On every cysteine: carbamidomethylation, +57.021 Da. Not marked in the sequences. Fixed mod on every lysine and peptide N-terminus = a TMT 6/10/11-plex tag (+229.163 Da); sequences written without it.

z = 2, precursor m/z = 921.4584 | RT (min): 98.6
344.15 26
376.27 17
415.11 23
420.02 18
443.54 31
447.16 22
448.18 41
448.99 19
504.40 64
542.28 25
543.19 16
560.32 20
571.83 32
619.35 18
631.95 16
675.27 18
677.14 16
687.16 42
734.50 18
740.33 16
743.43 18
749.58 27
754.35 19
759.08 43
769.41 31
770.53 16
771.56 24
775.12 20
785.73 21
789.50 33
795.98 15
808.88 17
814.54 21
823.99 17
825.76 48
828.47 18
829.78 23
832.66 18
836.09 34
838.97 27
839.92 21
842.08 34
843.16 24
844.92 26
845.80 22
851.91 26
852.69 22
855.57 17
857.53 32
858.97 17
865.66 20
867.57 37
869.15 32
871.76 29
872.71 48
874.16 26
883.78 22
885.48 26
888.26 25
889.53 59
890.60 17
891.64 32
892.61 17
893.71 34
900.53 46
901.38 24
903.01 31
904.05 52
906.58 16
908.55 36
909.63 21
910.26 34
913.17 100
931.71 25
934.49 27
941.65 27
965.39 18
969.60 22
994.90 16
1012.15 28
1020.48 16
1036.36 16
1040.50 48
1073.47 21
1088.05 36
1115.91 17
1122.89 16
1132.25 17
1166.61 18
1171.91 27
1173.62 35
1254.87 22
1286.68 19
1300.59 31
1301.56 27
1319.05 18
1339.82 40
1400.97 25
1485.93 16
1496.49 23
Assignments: y4 at 504.40, y5 +D at 619.35, y8 +CYM at 1073.47, y10 +QV at 1300.59, b1 +N at 344.15, b3 +VV at 542.28, b5 +QV at 769.41, b5+i at 770.53, y10+i at 1301.56
Interpretation: NVVQVCYMDESLR (high, 90%)
Modifications: only the fixed ones | Monoisotopic mass: 1840.9014 Da | Mass error: +0.4 ppm | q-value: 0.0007 | Source protein: Dynein heavy chain 8 (PAPYR_5947, A0ABQ8ULL9) | Position in protein: 1152-1164 | Measured neutral mass: 1840.902 Da

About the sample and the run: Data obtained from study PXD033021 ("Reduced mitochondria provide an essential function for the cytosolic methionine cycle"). Sample species: Paratrimastix pyriformis. Sample conditions: material: cells; tmt channels: differential centrifugation subcellular fractions (LOPIT). The enzyme used for digestion was trypsin. Data were collected with CID fragmentation on Orbitrap Fusion. Fragment tolerance: 0.5 m/z.